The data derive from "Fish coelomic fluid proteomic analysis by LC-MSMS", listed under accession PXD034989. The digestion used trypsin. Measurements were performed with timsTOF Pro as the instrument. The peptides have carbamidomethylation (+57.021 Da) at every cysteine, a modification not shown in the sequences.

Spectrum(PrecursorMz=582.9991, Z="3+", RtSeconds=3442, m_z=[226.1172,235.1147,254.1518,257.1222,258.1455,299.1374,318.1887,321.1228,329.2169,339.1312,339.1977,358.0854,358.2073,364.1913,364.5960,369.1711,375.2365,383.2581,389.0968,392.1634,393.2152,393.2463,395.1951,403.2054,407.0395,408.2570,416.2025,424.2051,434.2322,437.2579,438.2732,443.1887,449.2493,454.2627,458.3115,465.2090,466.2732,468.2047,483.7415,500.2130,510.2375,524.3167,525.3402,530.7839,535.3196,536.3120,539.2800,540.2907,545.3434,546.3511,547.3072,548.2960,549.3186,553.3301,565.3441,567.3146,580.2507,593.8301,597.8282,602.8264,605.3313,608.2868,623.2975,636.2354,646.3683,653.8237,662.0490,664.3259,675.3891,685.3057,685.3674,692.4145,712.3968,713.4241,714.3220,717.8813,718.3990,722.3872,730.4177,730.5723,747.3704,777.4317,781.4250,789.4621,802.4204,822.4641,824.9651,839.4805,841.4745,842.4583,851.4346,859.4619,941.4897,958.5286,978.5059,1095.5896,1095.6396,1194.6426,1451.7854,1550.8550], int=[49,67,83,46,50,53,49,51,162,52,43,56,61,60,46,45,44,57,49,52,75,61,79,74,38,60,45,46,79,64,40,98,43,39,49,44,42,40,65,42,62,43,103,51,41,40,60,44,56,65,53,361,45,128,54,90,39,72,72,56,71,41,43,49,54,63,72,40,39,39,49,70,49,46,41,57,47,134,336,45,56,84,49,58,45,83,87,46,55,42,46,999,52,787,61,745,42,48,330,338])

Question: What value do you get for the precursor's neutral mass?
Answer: Result 1745.975 Da; calc: (m/z − 1.00728) × 3.

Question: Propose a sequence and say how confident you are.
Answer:
1. VPVGSLVHVEGQAVSIR: almost certain, 99%

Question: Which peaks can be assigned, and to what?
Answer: 257.1222 -> internal-GQA; 258.1455 -> internal-GSL; 358.2073 -> y3-NH3; 375.2365 -> y3; 454.2627 -> internal-PVGSL; 525.3402 -> a6; 535.3196 -> b6-H2O; 545.3434 -> y5; 548.2960 -> y10^2+; 553.3301 -> b6; 597.8282 -> y11^2+; 712.3968 -> y7-H2O; 717.8813 -> y14-NH3^2+; 730.4177 -> y7; 789.4621 -> b8; 859.4619 -> y8; 941.4897 -> y9-NH3; 958.5286 -> y9; 1095.5896 -> y10; 1194.6426 -> y11; 1451.7854 -> y14; 1550.8550 -> y15

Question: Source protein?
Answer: Prostaglandin F2 receptor negative regulator-like (LOC109098735, A0A9R0A7G1, Cyprinus carpio), residues 41 to 57; it is shared, with other genes numbering 3.

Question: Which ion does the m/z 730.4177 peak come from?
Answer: The m/z 730.4177 peak is y7, meaning the last 7 residues (GQAVSIR), charge 1+.

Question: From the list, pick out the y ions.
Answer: y3, y5, y7, y8, y9, y10, y11, y14 and y15.

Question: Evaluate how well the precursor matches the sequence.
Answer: Against the calculated m/z of 583.0002, the error is -1.9 ppm.